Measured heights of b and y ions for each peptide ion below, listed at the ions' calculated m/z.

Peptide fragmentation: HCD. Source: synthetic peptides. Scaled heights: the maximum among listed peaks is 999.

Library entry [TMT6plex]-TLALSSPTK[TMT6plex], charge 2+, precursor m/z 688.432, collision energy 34
(331.218,999) b_1
(376.276,539) y_1
(444.302,749) b_2
(477.323,80) y_2
(515.339,989) b_3
(574.376,959) y_3
(628.423,549) b_4
(661.408,430) y_4
(715.455,320) b_5
(748.440,519) y_5
(802.487,210) b_6
(861.524,240) y_6
(932.561,220) y_7
(1000.588,40) b_8
(1045.646,130) y_8

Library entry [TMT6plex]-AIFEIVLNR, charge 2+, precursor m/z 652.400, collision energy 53
(175.119,609) y_1
(289.162,110) y_2
(301.207,999) b_1
(402.246,80) y_3
(414.291,719) b_2
(501.314,60) y_4
(561.360,470) b_3
(614.398,70) y_5
(690.402,769) b_4
(743.441,20) y_6
(803.486,70) b_5
(890.509,20) y_7

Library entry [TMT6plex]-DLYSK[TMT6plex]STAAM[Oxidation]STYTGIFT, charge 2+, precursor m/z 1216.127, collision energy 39
(267.134,170) y_2
(345.197,649) b_1
(458.281,310) b_2
(621.345,230) b_3
(698.398,999) b_9++
(708.377,120) b_4
(771.916,210) b_10++
(815.432,200) b_11++
(865.955,130) b_12++
(947.487,60) b_13++
(998.011,40) b_14++
(1026.522,60) b_15++
(1065.635,100) b_5
(1152.667,80) b_6
(1253.714,80) b_7
(1324.751,110) b_8
(1395.788,100) b_9

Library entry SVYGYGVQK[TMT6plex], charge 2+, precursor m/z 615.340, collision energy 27
(187.108,180) b_2
(350.171,40) b_3
(376.276,350) y_1
(407.193,180) b_4
(412.247,180) y_5++
(504.334,919) y_2
(522.290,669) y_7++
(570.256,50) b_5
(571.824,50) y_8++
(603.403,240) y_3
(627.277,60) b_6
(660.424,999) y_4
(726.346,70) b_7
(823.488,210) y_5
(880.509,350) y_6
(1043.572,110) y_7

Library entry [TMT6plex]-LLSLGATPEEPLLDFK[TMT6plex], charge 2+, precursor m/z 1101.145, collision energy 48
(343.254,999) b_1
(376.276,200) y_1
(456.338,420) b_2
(523.344,310) y_2
(543.370,360) b_3
(638.371,30) y_3
(656.454,90) b_4
(713.476,230) b_5
(751.455,30) y_4
(784.513,90) b_6
(885.561,30) b_7
(961.592,30) y_6

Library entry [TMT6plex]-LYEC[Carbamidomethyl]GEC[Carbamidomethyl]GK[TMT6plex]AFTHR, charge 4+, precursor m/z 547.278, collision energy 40
(156.593,10) y_2++
(175.119,500) y_1
(207.116,10) y_3++
(280.651,10) y_4++
(312.178,110) y_2
(343.254,719) b_1
(413.226,150) y_3
(494.798,60) y_6++
(506.318,999) b_2
(523.309,450) y_7++
(560.294,130) y_4
(603.324,669) y_8++
(631.331,160) y_5
(635.360,729) b_3
(667.845,150) y_9++
(696.356,300) y_10++
(776.372,90) y_11++
(778.386,40) b_9++
(795.391,160) b_4
(852.412,240) b_5
(981.455,100) b_6
(1006.492,20) b_13++
(1045.610,10) y_7

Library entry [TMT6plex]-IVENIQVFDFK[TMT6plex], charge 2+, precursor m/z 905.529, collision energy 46
(343.254,999) b_1
(376.276,270) y_1
(442.323,410) b_2
(523.344,460) y_2
(571.365,539) b_3
(638.371,90) y_3
(685.408,629) b_4
(785.440,80) y_4
(798.492,160) b_5
(884.508,30) y_5
(926.551,110) b_6
(1012.567,10) y_6
(1025.619,10) b_7

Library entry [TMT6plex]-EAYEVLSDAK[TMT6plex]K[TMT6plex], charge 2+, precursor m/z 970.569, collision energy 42
(359.213,789) b_1
(376.276,480) y_1
(430.250,699) b_2
(593.313,440) b_3
(609.895,30) y_7++
(722.356,999) b_4
(733.534,170) y_2
(782.935,30) b_10++
(804.571,509) y_3
(821.424,320) b_5
(919.598,100) y_4
(934.508,120) b_6
(1006.630,130) y_5
(1021.540,30) b_7
(1119.714,140) y_6
(1136.567,190) b_8
(1207.604,40) b_9
(1218.782,70) y_7
(1347.825,40) y_8

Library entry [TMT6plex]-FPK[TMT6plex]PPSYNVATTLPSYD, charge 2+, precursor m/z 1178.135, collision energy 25
(297.108,40) y_2
(377.239,90) b_1
(384.140,20) y_3
(481.193,480) y_4
(594.277,100) y_5
(744.934,80) b_9++
(780.453,140) b_10++
(796.372,30) y_7
(830.977,190) b_11++
(881.501,470) b_12++
(938.043,999) b_13++
(1030.085,90) b_15++
(1111.617,60) b_16++
(1389.793,20) b_8
(1488.861,40) b_9
(1524.722,40) y_14
(1559.899,30) b_10
(1660.946,20) b_11
(1761.994,30) b_12
(1875.078,90) b_13

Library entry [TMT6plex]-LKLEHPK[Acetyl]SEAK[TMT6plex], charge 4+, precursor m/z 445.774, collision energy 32
(224.160,50) y_2++
(236.178,20) b_2++
(376.276,999) y_1
(402.247,30) b_8+++
(425.771,180) b_5++
(447.313,629) y_2
(465.777,100) y_6++
(471.349,240) b_2
(534.306,150) y_7++
(559.350,270) b_7++
(576.355,80) y_3
(602.866,200) b_8++
(655.369,110) y_9++
(663.387,50) y_4
(667.388,190) b_9++
(713.476,60) b_4
(850.535,160) b_5
(930.546,50) y_6

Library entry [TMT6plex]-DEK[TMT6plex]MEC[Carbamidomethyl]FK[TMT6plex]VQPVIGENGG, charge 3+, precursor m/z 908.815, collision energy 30
(247.104,156) y_3
(345.197,125) b_1
(433.168,94) y_5
(546.252,94) y_6
(742.373,219) y_8
(817.432,156) y_13++
(878.472,281) b_8++
(928.007,406) b_9++
(992.036,999) b_10++
(1040.562,94) b_11++
(1090.097,500) b_12++
(1146.639,312) b_13++
(1175.149,94) b_14++
(1239.671,187) b_15++

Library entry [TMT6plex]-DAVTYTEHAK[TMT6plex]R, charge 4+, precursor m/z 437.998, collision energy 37
(175.119,370) y_1
(302.211,40) y_3++
(324.193,20) y_6+++
(345.197,480) b_1
(370.740,240) y_4++
(416.234,999) b_2
(435.261,160) y_5++
(485.785,519) y_6++
(515.303,470) b_3
(567.317,460) y_7++
(603.414,30) y_3
(616.350,220) b_4
(617.841,330) y_8++

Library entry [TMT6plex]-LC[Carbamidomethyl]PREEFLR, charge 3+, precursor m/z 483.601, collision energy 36
(175.119,999) y_1
(288.203,110) y_2
(343.254,360) b_1
(378.723,140) b_4++
(435.271,290) y_3
(443.244,100) b_5++
(473.759,150) y_7++
(503.285,629) b_2
(507.766,989) b_6++
(553.774,150) y_8++
(564.314,330) y_4
(581.300,619) b_7++
(637.842,310) b_8++
(693.357,450) y_5
(1014.524,30) b_6
(1161.592,40) b_7